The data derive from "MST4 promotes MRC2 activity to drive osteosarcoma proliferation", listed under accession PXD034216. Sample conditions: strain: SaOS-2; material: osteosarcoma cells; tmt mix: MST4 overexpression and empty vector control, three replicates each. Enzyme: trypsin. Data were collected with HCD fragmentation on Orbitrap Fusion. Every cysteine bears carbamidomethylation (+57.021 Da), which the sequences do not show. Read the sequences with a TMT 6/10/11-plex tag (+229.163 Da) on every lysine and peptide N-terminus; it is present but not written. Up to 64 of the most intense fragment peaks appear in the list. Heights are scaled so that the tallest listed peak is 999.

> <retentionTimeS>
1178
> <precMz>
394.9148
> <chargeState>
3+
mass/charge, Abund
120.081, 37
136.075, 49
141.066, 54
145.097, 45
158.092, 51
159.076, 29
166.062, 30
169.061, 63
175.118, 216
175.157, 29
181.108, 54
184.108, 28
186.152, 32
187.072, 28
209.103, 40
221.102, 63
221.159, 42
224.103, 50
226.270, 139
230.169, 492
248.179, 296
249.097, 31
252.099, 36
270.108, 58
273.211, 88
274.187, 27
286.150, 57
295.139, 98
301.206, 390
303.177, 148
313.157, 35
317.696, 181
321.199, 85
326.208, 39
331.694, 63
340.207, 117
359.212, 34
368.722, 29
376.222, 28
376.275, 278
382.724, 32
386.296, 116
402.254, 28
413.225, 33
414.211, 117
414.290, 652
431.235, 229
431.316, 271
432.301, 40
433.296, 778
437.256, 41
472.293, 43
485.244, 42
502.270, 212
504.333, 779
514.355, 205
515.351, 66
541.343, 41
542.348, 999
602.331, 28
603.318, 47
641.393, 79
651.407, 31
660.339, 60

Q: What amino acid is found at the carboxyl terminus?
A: The residue is lysine (K).

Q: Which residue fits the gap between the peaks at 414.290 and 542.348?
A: The difference is 128.058, which corresponds to glutamine (Q), residue mass 128.059.

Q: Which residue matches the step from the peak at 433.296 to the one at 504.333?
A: Taking the difference yields 71.037, in agreement with alanine (A), residue mass 71.037.

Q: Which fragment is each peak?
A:
376.275 → y1
433.296 → y2
504.333 → y3
641.393 → y4
321.199 → y4^2
301.206 → b1
414.290 → b2
542.348 → b3
340.207 → b4^2
331.694 → b4-17^2
273.211 → a1
386.296 → a2
514.355 → a3
181.108 → int HA-28
209.103 → int HA
230.169 → tag ion

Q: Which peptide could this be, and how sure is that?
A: ALQHAGK, confident, 99%

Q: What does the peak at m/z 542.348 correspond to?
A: m/z 542.348 is labelled b3, which refers to the first 3 residues (ALQ), charge 1+.

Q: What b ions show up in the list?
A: b1, b2, b3 and b4.